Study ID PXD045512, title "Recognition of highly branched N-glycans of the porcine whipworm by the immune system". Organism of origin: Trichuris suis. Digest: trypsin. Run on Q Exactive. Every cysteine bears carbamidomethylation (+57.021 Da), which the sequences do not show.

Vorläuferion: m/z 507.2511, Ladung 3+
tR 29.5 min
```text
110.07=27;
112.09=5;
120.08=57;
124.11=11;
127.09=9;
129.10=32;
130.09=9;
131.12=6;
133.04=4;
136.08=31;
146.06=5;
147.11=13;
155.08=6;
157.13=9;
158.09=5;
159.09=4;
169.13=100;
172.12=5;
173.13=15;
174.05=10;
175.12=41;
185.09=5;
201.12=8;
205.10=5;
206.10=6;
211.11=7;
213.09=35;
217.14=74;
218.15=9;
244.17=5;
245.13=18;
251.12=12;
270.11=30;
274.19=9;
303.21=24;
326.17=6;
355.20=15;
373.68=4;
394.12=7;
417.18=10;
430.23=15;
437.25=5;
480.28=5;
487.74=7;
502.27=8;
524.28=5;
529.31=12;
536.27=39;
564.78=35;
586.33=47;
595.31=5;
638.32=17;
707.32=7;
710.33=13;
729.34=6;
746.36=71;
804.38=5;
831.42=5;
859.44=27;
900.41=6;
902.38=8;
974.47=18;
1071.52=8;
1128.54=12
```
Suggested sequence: IMFGPDICGPEKR, 0.99
PTMs: only the fixed ones; Molecular formula: C66H106N18O19S2; Monoisotopic mass: 1518.7323 Da; Matched intensity: 62%; Cleavages seen: 10 of 12; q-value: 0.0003; Source protein: Calreticulin (M513_04102, A0A085NG03); Protein positions: 133-145; Observed mass: 1518.731 Da; Stretches of unproven order: I1-M2, P10-E11
Interpreted peaks: 217.14 a2, 746.36 y6, 120.08 Imm-F, 586.33 y5, 175.12 y1, 536.27 y9²⁺, 564.78 y10²⁺, 213.09 int PD, 270.11 int GPD, 859.44 y7, 303.21 y2, 974.47 y8, 245.13 b2, 638.32 y11²⁺, 430.23 y7²⁺, 355.20 int PEK, 529.31 y4, 1128.54 y10, 417.18 int FGPD, 127.09 int GP-CO, 1071.52 y9, 487.74 y8²⁺, 326.17 int PDI, 729.34 y6-NH3, 155.08 int GP, 158.09 y1-NH3, 205.10 int FG, 185.09 int PD-CO, 112.09 Imm-R-NH3, 373.68 y6²⁺, 133.04 Imm-C(cam)